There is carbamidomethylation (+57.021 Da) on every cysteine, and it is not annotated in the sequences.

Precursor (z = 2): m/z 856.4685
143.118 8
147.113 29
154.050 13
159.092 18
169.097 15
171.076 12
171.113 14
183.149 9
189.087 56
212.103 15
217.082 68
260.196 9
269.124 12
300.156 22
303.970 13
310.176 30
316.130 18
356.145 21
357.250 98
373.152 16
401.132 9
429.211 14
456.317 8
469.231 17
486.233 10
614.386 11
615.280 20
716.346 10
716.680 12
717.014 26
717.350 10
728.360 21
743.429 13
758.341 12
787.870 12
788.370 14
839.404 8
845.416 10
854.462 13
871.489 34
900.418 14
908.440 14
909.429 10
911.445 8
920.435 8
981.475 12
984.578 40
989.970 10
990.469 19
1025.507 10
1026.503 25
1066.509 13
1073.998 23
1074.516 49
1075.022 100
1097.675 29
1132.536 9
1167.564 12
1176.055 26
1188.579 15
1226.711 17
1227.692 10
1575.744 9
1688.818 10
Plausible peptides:
- IGEWELIQESAVPLK, probability 0.99
Modified residues: none; Theoretical neutral mass: 1710.9192 Da; Precursor error: +1.9 ppm; Intensity explained: 34%; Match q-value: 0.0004; Protein: Ubiquitin carboxyl-terminal hydrolase (USP5, F1N3P2); Residues the ladder does not order: I1-G2, S10-A11
Identified fragments: {"143.118": "a(2)+", "147.113": "y(1)+", "159.092": "W immonium", "171.113": "b(2)+", "260.196": "y(2)+", "300.156": "b(3)+", "357.250": "y(3)+", "373.152": "internal-GEW", "429.211": "internal-WEL", "456.317": "y(4)+", "486.233": "b(4)+", "614.386": "y(6)+", "615.280": "b(5)+", "728.360": "b(6)+", "743.429": "y(7)+", "854.462": "y(8)-NH3+", "871.489": "y(8)+", "984.578": "y(9)+", "1167.564": "b(10)-H2O+", "1226.711": "y(11)+"}

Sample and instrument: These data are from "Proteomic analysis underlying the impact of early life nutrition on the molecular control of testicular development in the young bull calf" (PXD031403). Sample organism: Bos taurus. Sample details: material: testes parenchyma. Digestion: trypsin. Fragment spectra were generated by HCD and measured on Q Exactive.